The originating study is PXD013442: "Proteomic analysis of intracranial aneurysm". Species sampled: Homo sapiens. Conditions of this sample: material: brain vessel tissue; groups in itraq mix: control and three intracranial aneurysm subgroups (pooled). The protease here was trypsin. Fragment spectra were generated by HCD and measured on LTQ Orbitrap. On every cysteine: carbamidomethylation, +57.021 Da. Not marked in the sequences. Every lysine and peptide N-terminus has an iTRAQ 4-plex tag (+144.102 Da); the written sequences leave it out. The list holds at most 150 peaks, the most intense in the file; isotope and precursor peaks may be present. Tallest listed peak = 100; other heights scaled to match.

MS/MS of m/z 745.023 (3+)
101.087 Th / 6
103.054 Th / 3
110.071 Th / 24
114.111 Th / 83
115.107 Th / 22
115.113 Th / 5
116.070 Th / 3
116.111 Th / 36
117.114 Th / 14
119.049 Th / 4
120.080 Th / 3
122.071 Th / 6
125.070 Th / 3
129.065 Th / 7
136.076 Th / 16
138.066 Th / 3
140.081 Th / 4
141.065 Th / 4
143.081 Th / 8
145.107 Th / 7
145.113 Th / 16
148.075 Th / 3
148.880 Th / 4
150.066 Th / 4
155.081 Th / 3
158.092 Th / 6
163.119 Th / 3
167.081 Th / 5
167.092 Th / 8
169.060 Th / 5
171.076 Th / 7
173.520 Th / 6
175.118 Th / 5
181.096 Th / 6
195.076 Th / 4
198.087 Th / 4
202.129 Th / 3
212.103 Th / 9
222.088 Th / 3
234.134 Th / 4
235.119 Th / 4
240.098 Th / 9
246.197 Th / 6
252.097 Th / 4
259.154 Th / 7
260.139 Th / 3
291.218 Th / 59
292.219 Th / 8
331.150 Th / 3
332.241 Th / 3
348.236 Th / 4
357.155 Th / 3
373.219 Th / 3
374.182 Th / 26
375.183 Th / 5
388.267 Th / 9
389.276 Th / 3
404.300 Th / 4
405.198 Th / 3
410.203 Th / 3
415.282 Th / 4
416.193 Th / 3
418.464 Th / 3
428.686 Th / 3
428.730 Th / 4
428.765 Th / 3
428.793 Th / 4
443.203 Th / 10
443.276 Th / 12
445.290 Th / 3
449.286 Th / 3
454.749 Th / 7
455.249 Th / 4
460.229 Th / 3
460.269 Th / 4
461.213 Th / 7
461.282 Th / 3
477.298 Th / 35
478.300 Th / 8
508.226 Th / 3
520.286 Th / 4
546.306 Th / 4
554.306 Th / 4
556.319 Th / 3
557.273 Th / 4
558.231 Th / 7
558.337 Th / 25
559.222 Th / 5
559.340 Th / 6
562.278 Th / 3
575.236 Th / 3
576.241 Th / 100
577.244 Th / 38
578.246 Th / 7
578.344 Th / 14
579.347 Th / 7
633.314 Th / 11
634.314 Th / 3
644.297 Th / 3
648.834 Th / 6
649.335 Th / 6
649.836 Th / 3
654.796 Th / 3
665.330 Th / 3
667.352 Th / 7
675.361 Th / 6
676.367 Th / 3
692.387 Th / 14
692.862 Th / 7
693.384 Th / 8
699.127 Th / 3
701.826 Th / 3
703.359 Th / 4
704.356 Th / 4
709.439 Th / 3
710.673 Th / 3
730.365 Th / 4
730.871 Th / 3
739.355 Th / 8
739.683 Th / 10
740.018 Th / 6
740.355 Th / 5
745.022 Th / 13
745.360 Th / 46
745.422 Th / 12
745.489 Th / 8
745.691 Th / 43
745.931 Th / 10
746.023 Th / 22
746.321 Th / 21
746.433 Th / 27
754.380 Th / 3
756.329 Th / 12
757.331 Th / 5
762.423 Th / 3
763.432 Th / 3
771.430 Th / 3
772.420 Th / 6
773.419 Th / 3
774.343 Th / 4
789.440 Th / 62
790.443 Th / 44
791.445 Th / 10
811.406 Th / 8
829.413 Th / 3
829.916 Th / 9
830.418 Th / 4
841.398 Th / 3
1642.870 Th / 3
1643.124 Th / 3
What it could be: {"NDSDPTYGQQGHPNTWK": "99%"}
Mods: only the fixed ones
Molecular formula: C91[13C]6H141N27[15N]2O32
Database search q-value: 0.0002
Protein: Lipoma-preferred partner (LPP, Q93052)
Position in protein: 311-327
Explained peaks: 110.071 Imm-H, 114.111 reporter ion, 115.107 reporter ion, 115.113 reporter ion, 116.111 reporter ion, 117.114 reporter ion, 136.076 Imm-Y, 212.103 PN internal, 235.119 HP internal, 259.154 b1, 291.218 y1, 292.219 y1 M+1, 357.155 b2-NH3, 374.182 b2, 375.183 b2 M+1, 443.203 b3-H2O, 454.749 y6-H2O 2+, 455.249 y6-H2O 2+ M+1, 460.269 y2-NH3, 461.213 b3, 477.298 y2, 478.300 y2 M+1, 558.231 b4-H2O, 576.241 b4, 577.244 b4 M+1, 578.246 b4 M+2, 578.344 y3, 579.347 y3 M+1, 648.834 y10 2+, 649.335 y10 2+ M+1, 649.836 y10 2+ M+2, 675.361 y4-NH3, 676.367 y4-NH3 M+1, 692.387 y4, 693.384 y4 M+1, 730.365 y11 2+, 730.871 y11 2+ M+1, 739.355 p-NH3 3+, 745.022 p 3+, 756.329 b6-H2O, 757.331 b6-H2O M+1, 771.430 y5-H2O, 772.420 y5-NH3, 773.419 y5-NH3 M+1, 774.343 b6, 789.440 y5, 790.443 y5 M+1, 791.445 y5 M+2, 829.413 y13 2+